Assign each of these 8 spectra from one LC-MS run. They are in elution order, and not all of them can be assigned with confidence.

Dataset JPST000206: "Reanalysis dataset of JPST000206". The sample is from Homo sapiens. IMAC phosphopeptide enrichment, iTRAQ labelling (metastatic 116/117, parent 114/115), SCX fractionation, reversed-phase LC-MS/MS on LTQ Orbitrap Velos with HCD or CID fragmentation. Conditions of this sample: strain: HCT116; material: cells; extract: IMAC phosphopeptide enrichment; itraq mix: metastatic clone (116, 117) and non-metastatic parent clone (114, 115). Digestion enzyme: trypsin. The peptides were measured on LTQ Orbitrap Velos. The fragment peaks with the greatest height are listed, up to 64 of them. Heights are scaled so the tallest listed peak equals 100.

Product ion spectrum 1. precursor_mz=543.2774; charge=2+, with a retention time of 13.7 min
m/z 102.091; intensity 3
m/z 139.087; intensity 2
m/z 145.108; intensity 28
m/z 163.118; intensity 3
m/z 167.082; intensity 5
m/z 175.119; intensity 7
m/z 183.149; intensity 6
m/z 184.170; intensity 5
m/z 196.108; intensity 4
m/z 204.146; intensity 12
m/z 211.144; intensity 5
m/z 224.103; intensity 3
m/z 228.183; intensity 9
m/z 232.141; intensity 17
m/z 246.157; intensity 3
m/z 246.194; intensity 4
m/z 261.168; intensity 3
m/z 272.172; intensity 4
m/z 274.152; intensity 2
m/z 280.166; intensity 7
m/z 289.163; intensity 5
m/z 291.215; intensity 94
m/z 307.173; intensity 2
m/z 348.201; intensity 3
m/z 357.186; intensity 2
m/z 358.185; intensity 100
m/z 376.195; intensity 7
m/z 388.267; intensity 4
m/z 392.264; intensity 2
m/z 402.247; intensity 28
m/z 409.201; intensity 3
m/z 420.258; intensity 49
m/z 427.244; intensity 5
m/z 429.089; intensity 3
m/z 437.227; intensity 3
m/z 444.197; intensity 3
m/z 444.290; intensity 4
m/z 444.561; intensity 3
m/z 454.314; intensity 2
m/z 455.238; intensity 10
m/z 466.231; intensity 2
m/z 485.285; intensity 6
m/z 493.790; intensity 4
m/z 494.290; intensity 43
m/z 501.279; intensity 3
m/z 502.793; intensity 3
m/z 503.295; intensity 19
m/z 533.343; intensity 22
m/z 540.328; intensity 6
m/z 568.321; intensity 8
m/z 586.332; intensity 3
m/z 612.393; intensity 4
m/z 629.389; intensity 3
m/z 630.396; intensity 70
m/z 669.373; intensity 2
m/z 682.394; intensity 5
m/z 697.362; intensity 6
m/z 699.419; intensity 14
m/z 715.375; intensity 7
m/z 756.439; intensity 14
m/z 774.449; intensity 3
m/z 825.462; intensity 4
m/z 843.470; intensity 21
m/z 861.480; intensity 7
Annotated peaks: [(291.215, "y1 +K[iTRAQ4plex]"), (420.258, "y2 +E"), (533.343, "y3 +L"), (630.396, "y4 +P"), (232.141, "b1 +[iTRAQ4plex]-S"), (289.163, "b2 +G"), (402.247, "y2-H2O"), (699.419, "y5-H3PO4"), (756.439, "y6-H3PO4"), (358.185, "b3-H3PO4"), (455.238, "b4-H3PO4"), (568.321, "b5-H3PO4"), (697.362, "b6-H3PO4"), (204.146, "a1"), (261.168, "a2"), (494.290, "parent-H3PO4++"), (183.149, "int(PL-CO)"), (211.144, "int(PL)")]
Suggested sequence: [iTRAQ4plex]-SGS[Phospho]PLEK[iTRAQ4plex] [99%]
Cleavages seen: 6 of 6; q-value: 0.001; Species: Homo sapiens; Measured neutral mass: 1084.540 Da; Residues the ladder does not order: none

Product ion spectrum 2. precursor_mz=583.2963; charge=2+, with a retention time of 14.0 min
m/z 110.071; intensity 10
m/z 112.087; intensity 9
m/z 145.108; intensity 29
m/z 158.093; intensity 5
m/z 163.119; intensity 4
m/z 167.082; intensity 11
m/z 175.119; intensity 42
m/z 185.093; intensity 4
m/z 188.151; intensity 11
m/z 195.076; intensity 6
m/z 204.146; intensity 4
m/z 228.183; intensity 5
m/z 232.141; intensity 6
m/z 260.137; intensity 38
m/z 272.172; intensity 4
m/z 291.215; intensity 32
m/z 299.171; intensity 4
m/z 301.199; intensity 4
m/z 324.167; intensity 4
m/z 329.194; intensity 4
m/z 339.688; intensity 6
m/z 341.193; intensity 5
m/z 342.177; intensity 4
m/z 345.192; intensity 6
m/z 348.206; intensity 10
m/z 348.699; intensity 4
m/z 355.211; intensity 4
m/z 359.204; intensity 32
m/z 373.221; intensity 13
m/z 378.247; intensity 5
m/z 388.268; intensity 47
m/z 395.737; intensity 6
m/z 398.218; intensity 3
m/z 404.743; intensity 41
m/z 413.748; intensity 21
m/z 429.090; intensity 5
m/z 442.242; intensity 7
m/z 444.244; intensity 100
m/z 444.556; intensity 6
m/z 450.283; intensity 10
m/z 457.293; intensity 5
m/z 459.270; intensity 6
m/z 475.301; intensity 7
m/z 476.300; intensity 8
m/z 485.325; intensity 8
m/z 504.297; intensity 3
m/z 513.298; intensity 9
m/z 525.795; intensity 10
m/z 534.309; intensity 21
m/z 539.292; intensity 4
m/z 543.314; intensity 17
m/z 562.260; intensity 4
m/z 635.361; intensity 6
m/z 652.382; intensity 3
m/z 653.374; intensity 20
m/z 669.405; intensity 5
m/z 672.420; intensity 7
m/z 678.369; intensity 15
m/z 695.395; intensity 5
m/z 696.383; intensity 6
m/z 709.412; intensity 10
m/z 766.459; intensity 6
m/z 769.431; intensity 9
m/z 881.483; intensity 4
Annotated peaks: [(175.119, "y1 +R"), (359.204, "y3 +PS"), (260.137, "b1 +[iTRAQ4plex]-D"), (373.221, "b2 +I"), (158.093, "y1-NH3"), (341.193, "y3-H2O"), (342.177, "y3-NH3"), (442.242, "y4-H3PO4"), (695.395, "y6-H3PO4"), (348.206, "y6-H3PO4++"), (404.743, "y7-H3PO4++"), (355.211, "b2-H2O"), (709.412, "b5-H3PO4"), (232.141, "a1"), (534.309, "parent-H3PO4++"), (112.087, "immonium R-NH3"), (145.108, "intact tag")]
Suggested sequence: [iTRAQ4plex]-DIPRT[Phospho]PSR [98%]
Cleavages seen: 4 of 7; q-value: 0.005; Species: Homo sapiens; Measured neutral mass: 1164.578 Da; Residues the ladder does not order: P3-T5, P6-S7

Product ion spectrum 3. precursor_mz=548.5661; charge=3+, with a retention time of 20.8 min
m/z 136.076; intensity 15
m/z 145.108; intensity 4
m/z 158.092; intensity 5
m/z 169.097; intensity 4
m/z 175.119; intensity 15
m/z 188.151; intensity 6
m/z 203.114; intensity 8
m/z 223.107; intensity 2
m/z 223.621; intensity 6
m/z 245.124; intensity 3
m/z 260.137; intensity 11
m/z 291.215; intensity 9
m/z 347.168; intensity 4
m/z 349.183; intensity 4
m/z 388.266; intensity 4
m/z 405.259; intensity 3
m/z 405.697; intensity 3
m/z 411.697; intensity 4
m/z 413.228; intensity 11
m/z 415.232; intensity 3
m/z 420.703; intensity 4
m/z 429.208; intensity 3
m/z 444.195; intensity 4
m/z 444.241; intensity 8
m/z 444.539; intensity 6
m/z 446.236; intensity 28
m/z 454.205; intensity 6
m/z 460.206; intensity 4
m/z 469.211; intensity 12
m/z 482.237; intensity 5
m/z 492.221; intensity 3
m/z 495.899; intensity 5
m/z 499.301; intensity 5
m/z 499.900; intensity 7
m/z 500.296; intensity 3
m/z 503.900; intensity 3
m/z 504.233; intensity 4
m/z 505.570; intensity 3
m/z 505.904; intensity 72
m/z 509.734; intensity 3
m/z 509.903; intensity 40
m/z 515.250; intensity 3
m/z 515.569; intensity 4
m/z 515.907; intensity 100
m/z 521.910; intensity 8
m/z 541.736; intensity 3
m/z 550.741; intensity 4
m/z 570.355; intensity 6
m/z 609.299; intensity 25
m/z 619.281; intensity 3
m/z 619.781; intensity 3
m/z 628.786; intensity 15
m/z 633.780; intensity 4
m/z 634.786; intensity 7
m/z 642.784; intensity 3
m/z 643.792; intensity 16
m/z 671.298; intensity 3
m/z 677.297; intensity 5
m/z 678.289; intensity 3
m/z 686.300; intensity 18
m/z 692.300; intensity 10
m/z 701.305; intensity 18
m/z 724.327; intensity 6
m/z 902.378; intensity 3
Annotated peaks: [(175.119, "y1 +R"), (349.183, "y3 +SS"), (446.236, "y4 +P"), (223.621, "y4++"), (609.299, "y5 +Y"), (724.327, "y6 +D"), (260.137, "b1 +[iTRAQ4plex]-D"), (347.168, "b2 +S"), (158.092, "y1-NH3"), (245.124, "y2-NH3"), (429.208, "y4-NH3"), (643.792, "y11-H3PO4++"), (492.221, "b3-H2O"), (411.697, "b6-H3PO4++"), (469.211, "b7-H3PO4++"), (550.741, "b8-H3PO4++"), (642.784, "b10-H3PO4++"), (686.300, "b11-H3PO4++"), (482.237, "a3"), (515.907, "parent-H3PO4+++"), (136.076, "immonium Y"), (145.108, "intact tag")]
Suggested sequence: [iTRAQ4plex]-DSYS[Phospho]SRDYPSSR [50%]; else [iTRAQ4plex]-DSYSS[Phospho]RDYPSSR [40%]
Measured neutral mass: 1642.676 Da

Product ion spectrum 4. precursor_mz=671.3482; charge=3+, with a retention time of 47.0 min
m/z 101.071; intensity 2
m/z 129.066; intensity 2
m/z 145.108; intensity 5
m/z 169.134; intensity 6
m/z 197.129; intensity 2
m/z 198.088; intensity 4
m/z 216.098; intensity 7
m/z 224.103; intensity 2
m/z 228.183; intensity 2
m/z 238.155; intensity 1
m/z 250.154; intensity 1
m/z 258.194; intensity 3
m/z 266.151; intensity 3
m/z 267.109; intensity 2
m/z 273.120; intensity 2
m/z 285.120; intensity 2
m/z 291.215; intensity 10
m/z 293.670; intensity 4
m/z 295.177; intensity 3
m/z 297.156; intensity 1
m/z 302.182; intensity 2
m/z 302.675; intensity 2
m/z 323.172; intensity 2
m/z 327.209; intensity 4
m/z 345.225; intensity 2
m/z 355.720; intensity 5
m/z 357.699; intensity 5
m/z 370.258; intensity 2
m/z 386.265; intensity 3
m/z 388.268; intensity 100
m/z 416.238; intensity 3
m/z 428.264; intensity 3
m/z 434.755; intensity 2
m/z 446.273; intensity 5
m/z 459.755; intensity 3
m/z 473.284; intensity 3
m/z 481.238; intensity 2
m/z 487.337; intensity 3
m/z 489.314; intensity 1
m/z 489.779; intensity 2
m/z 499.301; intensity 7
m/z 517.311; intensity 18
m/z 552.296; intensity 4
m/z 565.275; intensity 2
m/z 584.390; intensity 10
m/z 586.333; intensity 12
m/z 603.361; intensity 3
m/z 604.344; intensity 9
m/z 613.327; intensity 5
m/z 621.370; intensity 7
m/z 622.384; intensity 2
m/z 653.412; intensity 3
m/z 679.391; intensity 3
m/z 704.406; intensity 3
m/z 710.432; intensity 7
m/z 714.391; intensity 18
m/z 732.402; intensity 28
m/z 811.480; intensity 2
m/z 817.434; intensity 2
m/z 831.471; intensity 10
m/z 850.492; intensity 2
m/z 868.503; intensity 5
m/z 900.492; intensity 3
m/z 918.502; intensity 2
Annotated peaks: [(291.215, "y1 +K[iTRAQ4plex]"), (388.268, "y2 +P"), (487.337, "y3 +V"), (584.390, "y4 +P"), (258.194, "b1 +[iTRAQ4plex]-I"), (345.225, "b2 +S"), (446.273, "b3 +T"), (517.311, "b4 +A"), (604.344, "b5 +S"), (732.402, "b6 +Q"), (831.471, "b7 +V"), (918.502, "b8 +S"), (370.258, "y2-H2O"), (653.412, "y5-H3PO4"), (710.432, "y6-H3PO4"), (355.720, "y6-H3PO4++"), (811.480, "y7-H3PO4"), (868.503, "y8-H3PO4"), (434.755, "y8-H3PO4++"), (428.264, "b3-H2O"), (499.301, "b4-H2O"), (586.333, "b5-H2O"), (714.391, "b6-H2O"), (900.492, "b8-H2O"), (489.314, "a4"), (704.406, "a6"), (169.134, "int(PV-CO)"), (197.129, "int(PV)"), (198.088, "int(SQ-H2O)"), (216.098, "int(SQ)"), (273.120, "int(SQG)"), (101.071, "immonium Q"), (145.108, "intact tag")]
Suggested sequence: [iTRAQ4plex]-ISTASQVSQGTGS[Phospho]PVPK[iTRAQ4plex] [98%]
Cleavages seen: 12 of 16; Species: Homo sapiens; Measured neutral mass: 2011.023 Da; Residues the ladder does not order: Q9-S13

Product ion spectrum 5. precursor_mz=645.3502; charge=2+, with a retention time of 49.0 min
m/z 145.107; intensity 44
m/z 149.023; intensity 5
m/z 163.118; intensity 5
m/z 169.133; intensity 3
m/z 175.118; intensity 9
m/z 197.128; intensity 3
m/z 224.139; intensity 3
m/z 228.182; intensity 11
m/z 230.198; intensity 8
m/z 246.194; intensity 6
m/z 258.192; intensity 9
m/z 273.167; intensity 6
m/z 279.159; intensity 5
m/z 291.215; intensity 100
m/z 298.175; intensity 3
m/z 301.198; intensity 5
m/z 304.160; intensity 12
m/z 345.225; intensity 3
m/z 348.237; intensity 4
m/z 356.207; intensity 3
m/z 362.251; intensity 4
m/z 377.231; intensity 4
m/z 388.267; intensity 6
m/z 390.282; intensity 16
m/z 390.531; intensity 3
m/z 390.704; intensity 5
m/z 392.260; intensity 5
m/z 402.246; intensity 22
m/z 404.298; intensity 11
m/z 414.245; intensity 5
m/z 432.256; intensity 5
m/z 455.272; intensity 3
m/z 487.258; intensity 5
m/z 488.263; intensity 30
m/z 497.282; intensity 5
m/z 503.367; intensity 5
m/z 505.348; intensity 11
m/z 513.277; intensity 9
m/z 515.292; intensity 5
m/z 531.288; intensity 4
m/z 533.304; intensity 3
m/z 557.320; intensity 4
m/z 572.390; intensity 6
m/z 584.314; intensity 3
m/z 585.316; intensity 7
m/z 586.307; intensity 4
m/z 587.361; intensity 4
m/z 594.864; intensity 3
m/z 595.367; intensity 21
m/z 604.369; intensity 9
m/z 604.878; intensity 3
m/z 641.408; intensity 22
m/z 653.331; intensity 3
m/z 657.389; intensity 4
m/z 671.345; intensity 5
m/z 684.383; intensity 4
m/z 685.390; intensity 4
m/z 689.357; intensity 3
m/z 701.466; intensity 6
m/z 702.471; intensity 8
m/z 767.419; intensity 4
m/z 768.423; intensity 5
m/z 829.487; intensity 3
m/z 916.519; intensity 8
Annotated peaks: [(291.215, "y1 +K[iTRAQ4plex]"), (390.282, "y2 +V"), (503.367, "y3 +L"), (258.192, "b1 +[iTRAQ4plex]-I"), (345.225, "b2 +S"), (432.256, "b3 +S"), (533.304, "b4 +T"), (572.390, "y4-H3PO4"), (414.245, "b3-H2O"), (515.292, "b4-H2O"), (689.357, "b6-H3PO4"), (230.198, "a1")]
Suggested sequence: [iTRAQ4plex]-ISSTSS[Phospho]LVK[iTRAQ4plex] [85%]; else [iTRAQ4plex]-ISSTS[Phospho]SLVK[iTRAQ4plex] [10%]
Cleavages seen: 7 of 8; Species: Homo sapiens; Measured neutral mass: 1288.686 Da; Residues the ladder does not order: S5-S6

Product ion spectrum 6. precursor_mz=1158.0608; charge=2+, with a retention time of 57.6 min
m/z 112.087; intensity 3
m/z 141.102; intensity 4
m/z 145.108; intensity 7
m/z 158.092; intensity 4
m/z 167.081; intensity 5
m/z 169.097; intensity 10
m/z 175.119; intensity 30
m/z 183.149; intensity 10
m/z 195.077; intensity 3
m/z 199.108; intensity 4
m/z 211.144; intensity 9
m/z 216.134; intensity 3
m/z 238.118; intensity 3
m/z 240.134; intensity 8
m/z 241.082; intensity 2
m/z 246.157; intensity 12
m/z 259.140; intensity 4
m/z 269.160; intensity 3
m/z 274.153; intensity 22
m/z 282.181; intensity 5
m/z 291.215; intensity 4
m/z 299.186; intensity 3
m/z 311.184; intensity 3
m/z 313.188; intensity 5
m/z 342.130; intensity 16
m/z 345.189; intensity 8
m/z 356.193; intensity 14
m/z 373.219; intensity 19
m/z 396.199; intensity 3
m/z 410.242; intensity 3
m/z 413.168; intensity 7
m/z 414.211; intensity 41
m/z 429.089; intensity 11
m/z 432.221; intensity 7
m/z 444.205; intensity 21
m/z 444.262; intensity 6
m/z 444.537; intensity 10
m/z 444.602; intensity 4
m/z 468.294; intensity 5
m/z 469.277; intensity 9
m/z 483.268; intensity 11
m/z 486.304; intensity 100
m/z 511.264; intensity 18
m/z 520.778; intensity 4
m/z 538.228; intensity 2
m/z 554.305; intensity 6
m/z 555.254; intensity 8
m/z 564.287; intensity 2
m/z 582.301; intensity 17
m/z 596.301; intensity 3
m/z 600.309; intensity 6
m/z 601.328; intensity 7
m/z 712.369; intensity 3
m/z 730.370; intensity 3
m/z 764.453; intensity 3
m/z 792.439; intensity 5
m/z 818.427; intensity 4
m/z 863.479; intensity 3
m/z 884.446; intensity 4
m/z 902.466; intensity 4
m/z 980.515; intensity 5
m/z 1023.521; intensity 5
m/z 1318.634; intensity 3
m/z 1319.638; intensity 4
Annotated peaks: [(175.119, "y1 +R"), (373.219, "y3 +PT"), (486.304, "y4 +L"), (601.328, "y5 +D"), (730.370, "y6 +E"), (818.427, "y15++"), (902.466, "y17++ +PA"), (274.153, "b1 +[iTRAQ4plex]-E"), (345.189, "b2 +A"), (158.092, "y1-NH3"), (259.140, "y2-NH3"), (356.193, "y3-NH3"), (468.294, "y4-H2O"), (469.277, "y4-NH3"), (712.369, "y6-H2O"), (1023.521, "y9-NH3"), (414.211, "b3-H3PO4"), (511.264, "b4-H3PO4"), (582.301, "b5-H3PO4"), (792.439, "b7-H3PO4"), (863.479, "b8-H3PO4"), (246.157, "a1"), (141.102, "int(PA-CO)"), (169.097, "int(PA)"), (183.149, "int(PL-CO)"), (199.108, "int(PT)"), (211.144, "int(PL)"), (282.181, "int(APL)"), (311.184, "int(PGR)"), (313.188, "int(LAQ)"), (410.242, "int(PLAQ)"), (555.254, "int(PGRED)"), (596.301, "int(PLAQGE)"), (112.087, "immonium R-NH3"), (145.108, "intact tag")]
Suggested sequence: [iTRAQ4plex]-EAS[Phospho]PAPLAQGEPGREDLPTR [99%]
Cleavages seen: 9 of 19; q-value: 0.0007; Species: Homo sapiens; Measured neutral mass: 2314.107 Da; Residues the ladder does not order: P4-A5, P6-R14, P18-T19

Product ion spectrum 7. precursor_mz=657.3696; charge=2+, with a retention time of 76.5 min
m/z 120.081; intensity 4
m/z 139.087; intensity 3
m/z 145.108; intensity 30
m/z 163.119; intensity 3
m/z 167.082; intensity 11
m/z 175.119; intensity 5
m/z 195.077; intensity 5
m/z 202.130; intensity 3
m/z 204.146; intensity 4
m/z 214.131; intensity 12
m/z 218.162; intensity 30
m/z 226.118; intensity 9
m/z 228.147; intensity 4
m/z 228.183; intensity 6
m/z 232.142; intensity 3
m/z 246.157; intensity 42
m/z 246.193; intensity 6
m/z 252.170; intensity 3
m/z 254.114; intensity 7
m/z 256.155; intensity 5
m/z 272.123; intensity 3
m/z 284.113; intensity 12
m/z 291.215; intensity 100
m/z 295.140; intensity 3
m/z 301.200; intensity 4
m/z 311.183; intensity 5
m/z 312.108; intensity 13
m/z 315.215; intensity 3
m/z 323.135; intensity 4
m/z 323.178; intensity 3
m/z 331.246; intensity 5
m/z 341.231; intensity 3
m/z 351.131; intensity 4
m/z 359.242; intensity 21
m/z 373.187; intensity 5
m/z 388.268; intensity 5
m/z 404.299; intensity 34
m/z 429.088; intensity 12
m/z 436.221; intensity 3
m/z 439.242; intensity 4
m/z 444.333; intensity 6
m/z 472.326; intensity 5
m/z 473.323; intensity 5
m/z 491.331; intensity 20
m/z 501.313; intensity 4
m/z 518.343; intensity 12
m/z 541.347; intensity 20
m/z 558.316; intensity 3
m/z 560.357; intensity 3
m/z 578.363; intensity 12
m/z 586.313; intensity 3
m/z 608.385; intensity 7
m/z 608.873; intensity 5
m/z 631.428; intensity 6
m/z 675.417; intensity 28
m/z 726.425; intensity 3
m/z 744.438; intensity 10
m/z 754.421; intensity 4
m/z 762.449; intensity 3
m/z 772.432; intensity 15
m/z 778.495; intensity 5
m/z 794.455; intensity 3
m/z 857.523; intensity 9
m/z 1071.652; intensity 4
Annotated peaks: [(291.215, "y1 +K[iTRAQ4plex]"), (404.299, "y2 +I"), (491.331, "y3 +S"), (578.363, "y4 +S"), (675.417, "y5 +P"), (246.157, "b1 +[iTRAQ4plex]-T"), (359.242, "b2 +L"), (472.326, "b3 +L"), (473.323, "y3-H2O"), (560.357, "y4-H2O"), (744.438, "y6-H3PO4"), (857.523, "y7-H3PO4"), (341.231, "b2-H2O"), (541.347, "b4-H3PO4"), (218.162, "a1"), (331.246, "a2"), (444.333, "a3"), (608.385, "parent-H3PO4++"), (254.114, "int(PSS-H2O)"), (272.123, "int(PSS)"), (145.108, "intact tag")]
Suggested sequence: [iTRAQ4plex]-TLLS[Phospho]PSSIK[iTRAQ4plex] [99%]
Cleavages seen: 8 of 8; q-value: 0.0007; Species: Homo sapiens; Measured neutral mass: 1312.725 Da; Residues the ladder does not order: none

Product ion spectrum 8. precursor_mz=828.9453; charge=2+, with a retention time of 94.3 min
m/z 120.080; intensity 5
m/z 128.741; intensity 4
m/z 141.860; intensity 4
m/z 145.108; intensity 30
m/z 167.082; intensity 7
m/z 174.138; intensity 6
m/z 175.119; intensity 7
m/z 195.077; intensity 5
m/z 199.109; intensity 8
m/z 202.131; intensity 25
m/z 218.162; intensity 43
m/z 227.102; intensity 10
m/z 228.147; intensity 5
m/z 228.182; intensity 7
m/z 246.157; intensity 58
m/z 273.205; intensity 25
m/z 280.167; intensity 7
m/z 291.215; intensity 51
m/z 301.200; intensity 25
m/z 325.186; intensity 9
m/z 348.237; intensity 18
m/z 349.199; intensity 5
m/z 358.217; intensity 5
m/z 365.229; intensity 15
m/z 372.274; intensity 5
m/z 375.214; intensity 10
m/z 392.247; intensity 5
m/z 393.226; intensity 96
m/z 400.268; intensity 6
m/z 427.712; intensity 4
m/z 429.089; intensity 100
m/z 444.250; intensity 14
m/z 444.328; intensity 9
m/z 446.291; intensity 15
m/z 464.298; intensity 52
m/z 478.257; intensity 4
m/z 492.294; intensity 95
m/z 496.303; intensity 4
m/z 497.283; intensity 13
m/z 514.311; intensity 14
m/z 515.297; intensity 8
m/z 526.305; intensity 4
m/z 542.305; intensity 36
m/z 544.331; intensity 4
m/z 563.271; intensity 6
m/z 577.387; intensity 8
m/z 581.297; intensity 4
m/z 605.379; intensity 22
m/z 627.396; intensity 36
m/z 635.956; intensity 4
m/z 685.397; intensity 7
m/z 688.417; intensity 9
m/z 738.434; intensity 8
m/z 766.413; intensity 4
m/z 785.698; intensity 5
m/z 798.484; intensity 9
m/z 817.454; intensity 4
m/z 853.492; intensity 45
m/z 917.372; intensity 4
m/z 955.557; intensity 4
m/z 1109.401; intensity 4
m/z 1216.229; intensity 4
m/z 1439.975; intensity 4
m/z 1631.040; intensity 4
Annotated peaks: [(291.215, "y1 +K[iTRAQ4plex]"), (348.237, "y2 +G"), (427.712, "y6++"), (246.157, "b1 +[iTRAQ4plex]-T"), (393.226, "b2 +F"), (492.294, "b3 +V"), (605.379, "b4 +L"), (273.205, "y1-H2O"), (514.311, "y4-H3PO4"), (627.396, "y5-H3PO4"), (853.492, "y7-H3PO4"), (375.214, "b2-H2O"), (688.417, "b5-H2O"), (218.162, "a1"), (365.229, "a2"), (464.298, "a3"), (577.387, "a4"), (199.109, "int(TP)"), (227.102, "int(PE)"), (120.080, "immonium F"), (145.108, "intact tag")]
Suggested sequence: [iTRAQ4plex]-TFVLTPELS[Phospho]PGK[iTRAQ4plex] [99%]
Cleavages seen: 7 of 11; Species: Homo sapiens; Measured neutral mass: 1655.876 Da; Residues the ladder does not order: T5-P6, E7-P10